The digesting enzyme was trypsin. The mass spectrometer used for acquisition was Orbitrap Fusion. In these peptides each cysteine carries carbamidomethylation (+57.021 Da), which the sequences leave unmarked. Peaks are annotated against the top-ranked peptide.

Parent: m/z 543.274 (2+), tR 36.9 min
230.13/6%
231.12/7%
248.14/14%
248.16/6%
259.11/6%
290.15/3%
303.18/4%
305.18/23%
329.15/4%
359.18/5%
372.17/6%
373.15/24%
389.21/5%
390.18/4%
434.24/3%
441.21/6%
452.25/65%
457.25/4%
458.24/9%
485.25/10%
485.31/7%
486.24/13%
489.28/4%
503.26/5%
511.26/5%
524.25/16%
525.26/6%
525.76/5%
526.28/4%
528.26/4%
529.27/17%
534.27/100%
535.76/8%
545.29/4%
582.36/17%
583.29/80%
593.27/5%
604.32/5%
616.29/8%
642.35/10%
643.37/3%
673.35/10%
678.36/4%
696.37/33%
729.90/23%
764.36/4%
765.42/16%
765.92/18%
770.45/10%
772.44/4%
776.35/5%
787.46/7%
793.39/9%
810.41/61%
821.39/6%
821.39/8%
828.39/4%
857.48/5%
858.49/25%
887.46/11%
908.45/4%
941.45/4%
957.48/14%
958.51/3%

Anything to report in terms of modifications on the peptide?
No, none to report.

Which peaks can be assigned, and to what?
{"248.14": "a(2)", "248.16": "y(2)", "259.11": "b(2)-NH3", "305.18": "y(3)", "359.18": "internal NLM", "372.17": "b(3)-H2O", "373.15": "b(3)-NH3", "390.18": "b(3)", "434.24": "y(4)-H2O", "452.25": "y(4)", "485.25": "b(4)-H2O", "486.24": "b(4)-NH3", "503.26": "b(4)", "534.27": "p-H2O^2+", "583.29": "y(5)", "616.29": "b(5)-H2O", "678.36": "y(6)-H2O", "696.37": "y(6)", "793.39": "y(7)-NH3", "810.41": "y(7)", "957.48": "y(8)"}

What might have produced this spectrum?
* QFNLMFGTK, 99%

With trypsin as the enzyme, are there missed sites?
Missed cleavages: none.